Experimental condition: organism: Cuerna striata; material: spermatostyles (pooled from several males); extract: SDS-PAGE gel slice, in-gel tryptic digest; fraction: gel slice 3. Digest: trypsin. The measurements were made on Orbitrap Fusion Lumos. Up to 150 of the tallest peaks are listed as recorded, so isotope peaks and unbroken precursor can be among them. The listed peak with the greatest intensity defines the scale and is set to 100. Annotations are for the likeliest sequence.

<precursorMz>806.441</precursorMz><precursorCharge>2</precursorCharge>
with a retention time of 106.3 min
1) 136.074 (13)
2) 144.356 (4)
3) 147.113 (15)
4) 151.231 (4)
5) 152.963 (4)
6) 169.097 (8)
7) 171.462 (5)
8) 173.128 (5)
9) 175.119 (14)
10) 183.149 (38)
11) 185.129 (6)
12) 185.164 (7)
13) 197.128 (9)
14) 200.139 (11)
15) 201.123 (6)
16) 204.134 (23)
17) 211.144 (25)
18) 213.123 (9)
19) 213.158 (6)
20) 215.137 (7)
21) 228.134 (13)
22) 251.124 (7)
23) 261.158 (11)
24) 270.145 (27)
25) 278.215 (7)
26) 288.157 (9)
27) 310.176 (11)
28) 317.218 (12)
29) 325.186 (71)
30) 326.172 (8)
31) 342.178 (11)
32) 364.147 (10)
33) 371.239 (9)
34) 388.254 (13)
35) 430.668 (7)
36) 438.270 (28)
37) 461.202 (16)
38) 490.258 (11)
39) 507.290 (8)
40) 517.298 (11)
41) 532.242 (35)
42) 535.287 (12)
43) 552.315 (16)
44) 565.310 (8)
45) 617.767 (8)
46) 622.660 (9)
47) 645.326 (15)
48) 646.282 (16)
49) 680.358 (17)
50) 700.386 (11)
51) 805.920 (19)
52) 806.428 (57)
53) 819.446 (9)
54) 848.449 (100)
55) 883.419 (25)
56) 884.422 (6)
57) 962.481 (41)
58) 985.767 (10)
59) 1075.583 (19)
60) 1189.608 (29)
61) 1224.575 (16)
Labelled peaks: 147.113 is y(1) +K | 204.134 is y(2) +G | 317.218 is y(3) +I | 388.254 is y(4) +A | 517.298 is y(5) +E | 680.358 is y(6) +Y | 848.449 is y(8) +PA | 962.481 is y(9) +N | 1075.583 is y(10) +L | 1189.608 is y(11) +N | 700.386 is y(13)^2+ +PL | 213.123 is b(2) +(ac)-AV | 310.176 is b(3) +P | 185.129 is a(2) | 325.186 is internal PLN | 342.178 is internal NLN | 364.147 is internal AYE | 438.270 is internal PLNL | 461.202 is internal PAYE | 532.242 is internal PAYEA | 552.315 is internal PLNLN | 645.326 is internal PAYEAI | 136.074 is Imm-Y
Candidates:
1. (ac)-AVPLNLNPAYEAIGK - 0.99
Modified residues: acetylation on the N-terminus
Elemental formula: C74H118N18O22
Protein: NTF2-related export protein (g.14334, A0A1B6F2Z3)
Order not fixed by the main ion series: A1-V2, P8-A9